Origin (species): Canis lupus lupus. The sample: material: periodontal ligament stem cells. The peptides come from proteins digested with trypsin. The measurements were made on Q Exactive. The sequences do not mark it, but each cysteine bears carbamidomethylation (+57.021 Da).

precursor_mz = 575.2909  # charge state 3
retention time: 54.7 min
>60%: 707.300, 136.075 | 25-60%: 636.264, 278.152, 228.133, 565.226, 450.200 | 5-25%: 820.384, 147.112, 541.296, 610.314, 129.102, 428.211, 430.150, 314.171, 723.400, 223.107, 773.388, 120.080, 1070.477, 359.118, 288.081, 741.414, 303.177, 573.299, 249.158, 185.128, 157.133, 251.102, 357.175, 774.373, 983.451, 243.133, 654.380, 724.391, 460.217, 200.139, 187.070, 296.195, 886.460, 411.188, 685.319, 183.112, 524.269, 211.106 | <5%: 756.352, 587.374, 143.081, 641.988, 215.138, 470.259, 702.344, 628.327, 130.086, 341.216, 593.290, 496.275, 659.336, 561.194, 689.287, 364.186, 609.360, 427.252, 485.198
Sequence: LNLEAISYLAADGDMK, 0.99
Monoisotopic mass: 1722.8498 Da | Bond coverage: 13 of 15 | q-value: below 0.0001 | Neutral mass: 1722.851 Da
Fragment annotation: y1-H2O (129.10), y1-NH3 (130.09), imm(Y) (136.08), internal AA (143.08), y1 (147.11), internal AI-CO (157.13), internal AI (185.13), internal AD (187.07), a2 (200.14), b2-NH3 (211.11), internal LE-CO (215.14), internal SY-CO (223.11), b2 (228.13), internal LE (243.13), internal SY (251.10), y2 (278.15), internal DGD (288.08), internal LEA (314.17), b3 (341.22), internal NLE (357.18), internal ADGD (359.12), internal ISY (364.19), internal LEAI (427.25), internal NLEA (428.21), y4 (450.20), b4 (470.26), b5-NH3 (524.27), b5 (541.30), y5 (565.23), y6 (636.26), b6 (654.38), y7-H2O (689.29), y7 (707.30), b7-H2O (723.40), b7-NH3 (724.39), b7 (741.41), y8 (820.38), b8-H2O (886.46), y9 (983.45), y10 (1070.48)